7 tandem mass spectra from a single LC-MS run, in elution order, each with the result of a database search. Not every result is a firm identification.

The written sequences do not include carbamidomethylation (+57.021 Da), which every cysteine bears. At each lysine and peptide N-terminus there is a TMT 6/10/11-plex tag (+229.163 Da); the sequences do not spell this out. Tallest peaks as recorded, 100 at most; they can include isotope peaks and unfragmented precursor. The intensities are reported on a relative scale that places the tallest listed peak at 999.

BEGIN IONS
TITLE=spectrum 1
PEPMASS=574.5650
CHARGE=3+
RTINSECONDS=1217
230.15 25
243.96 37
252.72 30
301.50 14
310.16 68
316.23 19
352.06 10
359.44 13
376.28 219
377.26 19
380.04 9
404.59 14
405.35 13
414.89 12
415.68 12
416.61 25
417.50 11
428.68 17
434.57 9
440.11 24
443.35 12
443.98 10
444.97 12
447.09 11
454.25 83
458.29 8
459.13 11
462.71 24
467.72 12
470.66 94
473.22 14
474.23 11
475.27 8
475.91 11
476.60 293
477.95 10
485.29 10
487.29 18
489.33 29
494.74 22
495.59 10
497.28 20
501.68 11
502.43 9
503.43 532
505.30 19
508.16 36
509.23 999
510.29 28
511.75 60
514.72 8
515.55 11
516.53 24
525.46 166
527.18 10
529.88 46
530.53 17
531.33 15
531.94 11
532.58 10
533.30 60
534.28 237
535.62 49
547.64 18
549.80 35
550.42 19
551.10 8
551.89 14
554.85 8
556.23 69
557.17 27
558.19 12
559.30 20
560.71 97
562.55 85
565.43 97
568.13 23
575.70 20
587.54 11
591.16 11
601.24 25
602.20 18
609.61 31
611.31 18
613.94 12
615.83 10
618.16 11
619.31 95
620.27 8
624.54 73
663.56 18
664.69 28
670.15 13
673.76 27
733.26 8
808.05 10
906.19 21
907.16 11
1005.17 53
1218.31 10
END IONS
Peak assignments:
mz,ion
252.72,y2++
310.16,y3++
376.28,y1
377.26,y1 isotope
454.25,b2
503.43,b7-H3PO4++
560.71,b8-H3PO4++
609.61,b8++
619.31,y3
620.27,y3 isotope
664.69,b9-H2O++
673.76,b9++
906.19,b6-H3PO4
907.16,b6-H3PO4 isotope
Candidate peptides:
- S[Phospho]GSES[Phospho]S[Phospho]VDQK (confidence 50%)
- SGS[Phospho]ES[Phospho]S[Phospho]VDQK (confidence 20%)
- S[Phospho]GS[Phospho]ES[Phospho]SVDQK (confidence 10%)
The doubt is over which residue is modified.

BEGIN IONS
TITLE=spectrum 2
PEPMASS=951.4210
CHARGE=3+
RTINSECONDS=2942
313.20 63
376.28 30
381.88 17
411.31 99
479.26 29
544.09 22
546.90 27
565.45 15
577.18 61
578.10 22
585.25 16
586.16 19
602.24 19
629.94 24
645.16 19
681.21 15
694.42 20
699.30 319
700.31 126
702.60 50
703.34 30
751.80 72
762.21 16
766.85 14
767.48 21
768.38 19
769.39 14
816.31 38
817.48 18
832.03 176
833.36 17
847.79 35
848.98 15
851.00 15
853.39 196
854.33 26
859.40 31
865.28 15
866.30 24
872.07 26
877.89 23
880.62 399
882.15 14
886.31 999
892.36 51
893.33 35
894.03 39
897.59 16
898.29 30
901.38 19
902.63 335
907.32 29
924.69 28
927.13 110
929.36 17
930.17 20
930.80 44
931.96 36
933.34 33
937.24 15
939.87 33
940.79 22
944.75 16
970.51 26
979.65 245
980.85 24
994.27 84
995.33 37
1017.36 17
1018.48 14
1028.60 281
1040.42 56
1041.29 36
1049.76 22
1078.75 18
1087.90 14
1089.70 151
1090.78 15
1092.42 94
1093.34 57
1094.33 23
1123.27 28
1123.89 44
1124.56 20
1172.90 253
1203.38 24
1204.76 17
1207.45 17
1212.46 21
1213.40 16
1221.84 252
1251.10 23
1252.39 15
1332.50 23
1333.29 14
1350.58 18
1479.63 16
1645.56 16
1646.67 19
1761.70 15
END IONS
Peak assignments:
mz,ion
376.28,y1
411.31,b1
546.90,y7++
577.18,b3-H3PO4
578.10,b3-H3PO4 isotope
629.94,b6++
699.30,y4
700.31,y4 isotope
703.34,b8-H3PO4++
751.80,b8++
767.48,b9-H3PO4++
816.31,b9++
832.03,b10-H3PO4++
853.39,y12-H2O++
866.30,y5
872.07,b10-H2O++
880.62,b11-H3PO4++
994.27,b12++
1028.60,b13-H3PO4++
1089.70,y14++
1092.42,y7
1093.34,y7 isotope
1172.90,y15++ or y16-H3PO4++
1221.84,y16++
Candidate peptides:
- T[Phospho]PS[Phospho]PKEEDEEPES[Phospho]PPEK (confidence 99%)

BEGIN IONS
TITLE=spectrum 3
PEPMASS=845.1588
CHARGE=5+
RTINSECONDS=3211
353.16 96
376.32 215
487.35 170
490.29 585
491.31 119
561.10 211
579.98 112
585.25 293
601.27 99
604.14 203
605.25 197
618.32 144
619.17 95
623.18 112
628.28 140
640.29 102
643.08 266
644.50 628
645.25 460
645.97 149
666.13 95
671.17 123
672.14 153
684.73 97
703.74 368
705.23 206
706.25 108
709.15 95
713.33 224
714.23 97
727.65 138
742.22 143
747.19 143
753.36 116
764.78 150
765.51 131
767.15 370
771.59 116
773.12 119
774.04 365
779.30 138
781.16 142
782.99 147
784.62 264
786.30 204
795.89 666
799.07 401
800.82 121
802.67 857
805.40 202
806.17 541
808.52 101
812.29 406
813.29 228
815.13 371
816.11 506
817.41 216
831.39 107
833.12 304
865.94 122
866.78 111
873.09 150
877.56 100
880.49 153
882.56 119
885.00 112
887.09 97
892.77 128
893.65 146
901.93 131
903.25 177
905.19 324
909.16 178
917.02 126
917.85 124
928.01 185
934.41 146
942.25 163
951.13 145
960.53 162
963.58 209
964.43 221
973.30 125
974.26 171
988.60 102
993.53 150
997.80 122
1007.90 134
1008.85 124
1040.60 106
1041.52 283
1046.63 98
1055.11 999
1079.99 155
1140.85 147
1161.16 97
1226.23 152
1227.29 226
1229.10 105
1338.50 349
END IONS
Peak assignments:
mz,ion
376.32,y1
487.35,b2 or b6++
490.29,y2
491.31,y2 isotope
618.32,y3
705.23,y4
706.25,y4 isotope
713.33,b4
714.23,b4 isotope
973.30,b6
1055.11,b14-H3PO4++
1161.16,b15++
Candidate peptides:
- EQPEMEDANS[Phospho]EKS[Phospho]INEENGEVS[Phospho]EDQSQNK (confidence 65%)
- EQPEMEDANS[Phospho]EKS[Phospho]INEENGEVSEDQS[Phospho]QNK (confidence 5%)
The doubt is over which residue is modified.

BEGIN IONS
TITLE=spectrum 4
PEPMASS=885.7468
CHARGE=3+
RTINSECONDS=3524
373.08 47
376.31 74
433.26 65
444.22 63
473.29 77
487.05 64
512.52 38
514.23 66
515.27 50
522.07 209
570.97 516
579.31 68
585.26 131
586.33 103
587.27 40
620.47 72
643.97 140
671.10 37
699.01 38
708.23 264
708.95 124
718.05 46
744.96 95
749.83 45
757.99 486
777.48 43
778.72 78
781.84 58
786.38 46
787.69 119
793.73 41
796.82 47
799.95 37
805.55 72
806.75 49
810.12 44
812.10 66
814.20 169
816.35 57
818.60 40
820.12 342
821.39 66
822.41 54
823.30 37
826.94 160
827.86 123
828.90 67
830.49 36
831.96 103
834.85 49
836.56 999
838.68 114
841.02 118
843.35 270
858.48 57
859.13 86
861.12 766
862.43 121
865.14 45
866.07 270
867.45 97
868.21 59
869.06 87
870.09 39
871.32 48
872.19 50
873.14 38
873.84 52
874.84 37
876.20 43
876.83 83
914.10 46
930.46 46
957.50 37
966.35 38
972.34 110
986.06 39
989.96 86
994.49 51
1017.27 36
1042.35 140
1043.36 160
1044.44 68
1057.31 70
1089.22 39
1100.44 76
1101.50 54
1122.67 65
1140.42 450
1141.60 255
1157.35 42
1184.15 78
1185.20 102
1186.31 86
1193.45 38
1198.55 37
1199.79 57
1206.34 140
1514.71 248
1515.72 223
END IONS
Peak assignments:
mz,ion
373.08,y6-H3PO4++
376.31,y1
433.26,y2
473.29,y8-H3PO4++
570.97,y9++
643.97,b11++
708.23,b12++
757.99,b13++
816.35,y7-H3PO4
843.35,y6 or b6
972.34,b7
1043.36,y8
1044.44,y8 isotope
1100.44,b9
1101.50,b9 isotope
1140.42,y9
1514.71,b13
1515.72,b13 isotope
Candidate peptides:
- GQEADLEAGGEEVPEAN[Deamidated]GS[Phospho]AGK selected as M+1 (confidence 90%)

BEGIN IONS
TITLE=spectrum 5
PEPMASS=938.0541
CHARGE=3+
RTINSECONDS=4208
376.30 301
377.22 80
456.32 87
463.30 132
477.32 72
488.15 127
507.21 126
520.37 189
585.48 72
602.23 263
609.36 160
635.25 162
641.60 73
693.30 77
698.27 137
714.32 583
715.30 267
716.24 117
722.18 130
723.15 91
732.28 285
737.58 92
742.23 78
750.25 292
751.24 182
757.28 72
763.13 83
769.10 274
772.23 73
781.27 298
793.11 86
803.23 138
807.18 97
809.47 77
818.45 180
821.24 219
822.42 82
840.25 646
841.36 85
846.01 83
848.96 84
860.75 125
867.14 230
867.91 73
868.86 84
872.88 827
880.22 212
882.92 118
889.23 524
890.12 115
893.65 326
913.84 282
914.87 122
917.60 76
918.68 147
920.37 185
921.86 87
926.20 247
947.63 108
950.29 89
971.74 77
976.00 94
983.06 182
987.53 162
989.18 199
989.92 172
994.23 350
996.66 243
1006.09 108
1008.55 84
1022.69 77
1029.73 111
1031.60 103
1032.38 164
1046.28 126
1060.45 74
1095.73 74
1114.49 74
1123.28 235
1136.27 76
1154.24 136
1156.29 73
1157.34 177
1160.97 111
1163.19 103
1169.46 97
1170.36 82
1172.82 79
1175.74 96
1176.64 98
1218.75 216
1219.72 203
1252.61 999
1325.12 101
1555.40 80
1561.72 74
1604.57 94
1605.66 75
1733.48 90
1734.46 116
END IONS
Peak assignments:
mz,ion
456.32,b2-H2O
732.28,y13++
840.25,b13++
868.86,b14++
917.60,b15-H2O++
918.68,y16++
926.20,b15++
983.06,y17++
1114.49,y9-H2O
1169.46,y20++
1176.64,b19++
Candidate peptides:
- EDDEEEEDEDASGGDQDQEERR selected as M+1 (confidence 25%)

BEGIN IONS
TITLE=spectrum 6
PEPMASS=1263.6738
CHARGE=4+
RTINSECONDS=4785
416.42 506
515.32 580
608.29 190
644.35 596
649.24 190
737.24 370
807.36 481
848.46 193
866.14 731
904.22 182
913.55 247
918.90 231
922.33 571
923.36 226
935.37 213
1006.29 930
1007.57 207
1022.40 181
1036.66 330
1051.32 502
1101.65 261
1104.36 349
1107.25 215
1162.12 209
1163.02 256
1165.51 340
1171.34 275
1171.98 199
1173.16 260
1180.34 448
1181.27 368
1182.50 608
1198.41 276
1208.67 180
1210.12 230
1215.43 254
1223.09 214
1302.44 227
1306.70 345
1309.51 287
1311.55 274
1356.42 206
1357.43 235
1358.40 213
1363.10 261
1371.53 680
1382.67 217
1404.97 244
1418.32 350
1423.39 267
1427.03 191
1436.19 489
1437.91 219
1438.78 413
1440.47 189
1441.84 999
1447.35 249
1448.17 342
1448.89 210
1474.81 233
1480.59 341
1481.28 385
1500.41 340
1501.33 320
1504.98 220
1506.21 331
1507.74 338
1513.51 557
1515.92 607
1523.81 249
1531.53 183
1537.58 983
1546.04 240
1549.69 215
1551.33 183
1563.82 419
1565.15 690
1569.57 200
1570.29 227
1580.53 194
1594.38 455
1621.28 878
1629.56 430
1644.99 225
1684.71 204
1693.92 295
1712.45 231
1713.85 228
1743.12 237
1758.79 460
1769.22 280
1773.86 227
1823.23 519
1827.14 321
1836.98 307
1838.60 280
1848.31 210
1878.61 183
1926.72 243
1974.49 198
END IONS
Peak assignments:
mz,ion
416.42,y4
515.32,y5
608.29,b3
644.35,y6
737.24,b4
807.36,y7
913.55,y15++
922.33,y8
923.36,y8 isotope
935.37,b6-H3PO4
1051.32,y9
1104.36,b7
1107.25,y18++
1171.34,y19++
1180.34,y10
1181.27,y10 isotope
1302.44,b9-H3PO4
1309.51,y11
1371.53,b20-H3PO4++
1436.19,b21-H3PO4++
1438.78,y12
1441.84,y23++
1500.41,b22-H3PO4++
1506.21,y24++
1549.69,b22++ or y13-H2O
1563.82,y25++
1565.15,b23-H3PO4++
1621.28,y26++
1629.56,b24-H3PO4++
1693.92,b25-H3PO4++
1743.12,b25++
1758.79,b26-H3PO4++
1769.22,y28++
1823.23,b27-H3PO4++
1926.72,b13
1974.49,y31++
Candidate peptides:
- NYTEES[Phospho]AS[Phospho]EDS[Phospho]EDDES[Phospho]DEEEEEEEEEEEEEDYEVAGLR (confidence 80%)

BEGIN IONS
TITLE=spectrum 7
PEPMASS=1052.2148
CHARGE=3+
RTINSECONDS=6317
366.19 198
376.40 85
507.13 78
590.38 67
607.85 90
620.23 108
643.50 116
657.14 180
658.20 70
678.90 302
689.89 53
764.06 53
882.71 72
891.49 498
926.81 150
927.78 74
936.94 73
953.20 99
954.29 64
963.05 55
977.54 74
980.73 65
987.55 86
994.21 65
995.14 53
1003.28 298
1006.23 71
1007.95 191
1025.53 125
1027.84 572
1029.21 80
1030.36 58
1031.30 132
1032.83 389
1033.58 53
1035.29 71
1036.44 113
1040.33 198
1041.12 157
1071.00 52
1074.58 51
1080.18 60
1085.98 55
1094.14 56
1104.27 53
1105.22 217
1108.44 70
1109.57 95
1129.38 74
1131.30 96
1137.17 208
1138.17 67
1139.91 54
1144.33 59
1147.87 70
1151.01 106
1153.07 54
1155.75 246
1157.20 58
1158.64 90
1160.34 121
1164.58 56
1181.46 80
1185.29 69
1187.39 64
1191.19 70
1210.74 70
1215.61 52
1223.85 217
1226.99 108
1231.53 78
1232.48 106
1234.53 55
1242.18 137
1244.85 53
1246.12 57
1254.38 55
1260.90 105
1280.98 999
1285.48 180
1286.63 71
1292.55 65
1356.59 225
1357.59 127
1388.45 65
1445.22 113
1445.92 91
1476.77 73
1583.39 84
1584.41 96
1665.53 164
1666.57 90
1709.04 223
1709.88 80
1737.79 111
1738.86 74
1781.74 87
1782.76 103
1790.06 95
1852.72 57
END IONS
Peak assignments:
mz,ion
376.40,y1
590.38,y3
643.50,b13++
678.90,b14++
764.06,y11++
953.20,b20-H2O++
1109.57,b23-H3PO4++
1158.64,b23++
1160.34,b24-H3PO4++
1231.53,y8
1285.48,y23++ or b13
1356.59,b14 or y25++
Candidate peptides:
- AAAAAAAATMALAAPSSPTPES[Phospho]PTM[Oxidation]LTK selected as M+1 (confidence 25%)

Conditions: Material from Homo sapiens was analysed. Sample details: strain: HEK293T; material: cells; extract: phosphopeptide enrichment (Fe-NTA); fraction: 1. The proteins had been digested by trypsin. Run on Orbitrap Fusion Lumos, fragmented with CID. Low-resolution MS/MS; allow 0.5 m/z on fragment masses.